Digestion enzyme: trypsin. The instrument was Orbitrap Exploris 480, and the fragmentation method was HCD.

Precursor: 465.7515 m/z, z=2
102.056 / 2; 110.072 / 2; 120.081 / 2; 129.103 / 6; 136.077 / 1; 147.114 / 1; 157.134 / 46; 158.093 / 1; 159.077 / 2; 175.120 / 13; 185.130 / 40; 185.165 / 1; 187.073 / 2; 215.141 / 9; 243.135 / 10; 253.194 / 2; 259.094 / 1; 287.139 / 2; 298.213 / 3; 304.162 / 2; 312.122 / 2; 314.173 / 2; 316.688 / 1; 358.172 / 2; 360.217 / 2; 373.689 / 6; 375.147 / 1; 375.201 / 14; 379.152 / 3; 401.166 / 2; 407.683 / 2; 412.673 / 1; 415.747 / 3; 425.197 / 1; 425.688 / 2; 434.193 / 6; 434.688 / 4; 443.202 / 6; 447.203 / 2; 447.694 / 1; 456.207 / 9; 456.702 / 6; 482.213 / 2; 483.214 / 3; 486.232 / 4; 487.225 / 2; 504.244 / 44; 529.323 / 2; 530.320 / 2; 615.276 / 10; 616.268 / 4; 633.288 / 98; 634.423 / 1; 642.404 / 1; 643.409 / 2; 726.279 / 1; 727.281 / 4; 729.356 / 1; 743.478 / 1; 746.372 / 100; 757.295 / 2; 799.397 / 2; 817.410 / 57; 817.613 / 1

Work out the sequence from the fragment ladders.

For the precursor at m/z 465.7515 in charge state 2+, the neutral mass is 929.488 Da.

Beginning at water plus a proton (19.018), read the y ions from the C-terminus:
y1 175.120: +156.102 = R
y2 304.162: +129.042 = E
y3 375.201: +71.039 = A
y4 504.244: +129.043 = E
y5 633.288: +129.044 = E
y6 746.372: +113.084 = L/I
y7 817.410: +71.038 = A
From: last y ion; to: whole peptide (MH+); difference: 113.09 = L/I

Stepping through the b ions from the N-terminus, beginning from a proton (1.007):
b2 185.130: +184.123 = tentatively A + L/I, order unknown
b3 298.213: +113.083 = L/I

matched_peptide = LAIEEAER; calculated_mass = 929.482 Da. Telling L from I takes more than these masses.

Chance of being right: 99%
Peak labels: 746.372 (y6), 633.288 (y5), 817.410 (y7), 157.134 (a2), 504.244 (y4), 185.130 (b2), 375.201 (y3), 175.120 (y1), 243.135 (internal IE), 615.276 (y5-18), 215.141 (internal IE-28), 373.689 (y6^2), 486.232 (y4-18), 298.213 (b3), 799.397 (y7-18), 287.139 (y2-17), 314.173 (internal AIE), 102.056 (immonium E), 304.162 (y2), 358.172 (y3-17), 158.093 (y1-17), 259.094 (internal EE)